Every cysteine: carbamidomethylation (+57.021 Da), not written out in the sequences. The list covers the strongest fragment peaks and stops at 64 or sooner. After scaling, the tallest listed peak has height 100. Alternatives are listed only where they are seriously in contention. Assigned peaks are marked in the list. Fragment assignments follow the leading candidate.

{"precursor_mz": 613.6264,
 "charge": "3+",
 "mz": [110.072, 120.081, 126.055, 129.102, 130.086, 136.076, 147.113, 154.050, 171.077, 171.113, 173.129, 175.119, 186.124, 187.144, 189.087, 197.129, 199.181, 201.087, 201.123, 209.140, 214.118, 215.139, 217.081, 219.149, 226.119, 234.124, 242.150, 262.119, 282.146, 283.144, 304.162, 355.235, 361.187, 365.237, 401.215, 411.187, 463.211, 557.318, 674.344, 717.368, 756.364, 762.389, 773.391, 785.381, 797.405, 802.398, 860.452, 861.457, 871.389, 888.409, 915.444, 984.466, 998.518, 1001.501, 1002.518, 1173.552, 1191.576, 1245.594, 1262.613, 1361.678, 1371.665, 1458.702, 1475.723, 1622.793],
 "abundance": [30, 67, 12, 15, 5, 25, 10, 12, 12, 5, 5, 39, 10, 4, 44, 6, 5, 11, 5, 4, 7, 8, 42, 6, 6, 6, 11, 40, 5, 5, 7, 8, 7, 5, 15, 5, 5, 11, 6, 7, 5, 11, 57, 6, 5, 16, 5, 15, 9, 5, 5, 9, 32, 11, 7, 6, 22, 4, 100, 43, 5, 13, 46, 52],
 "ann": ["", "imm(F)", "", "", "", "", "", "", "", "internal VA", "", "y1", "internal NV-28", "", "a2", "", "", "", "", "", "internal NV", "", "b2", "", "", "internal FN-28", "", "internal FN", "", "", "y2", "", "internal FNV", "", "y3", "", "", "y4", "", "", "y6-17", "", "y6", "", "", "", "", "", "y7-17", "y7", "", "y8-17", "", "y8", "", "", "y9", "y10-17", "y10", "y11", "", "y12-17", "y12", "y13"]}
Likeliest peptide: SEFNVAW[Trp->Kynurenin]IDSERPER
Estimated confidence: high
Calculated mass: 1837.8595 Da; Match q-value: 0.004; Source protein: Acetyl-CoA carboxylase isoform X1 (LOC118280471, A0A9R0E1S2); Protein positions: 1759-1773; Protein's organism: Spodoptera frugiperda; Neutral mass: 1837.857 Da; Order not shown by the fragments: S1-E2, S10-E11

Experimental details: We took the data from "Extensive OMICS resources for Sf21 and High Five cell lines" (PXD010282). Species listed for the study: Spodoptera frugiperda and Trichoplusia ni. The sample: strain: Sf21; material: cells; extract: tryptic peptides, high pH reversed-phase prefractionated; method: MaxQuant Andromeda peak list, HCD FTMS. Digested with trypsin. Fragment peaks have been charge-reduced to 1+ wherever their charge could be determined.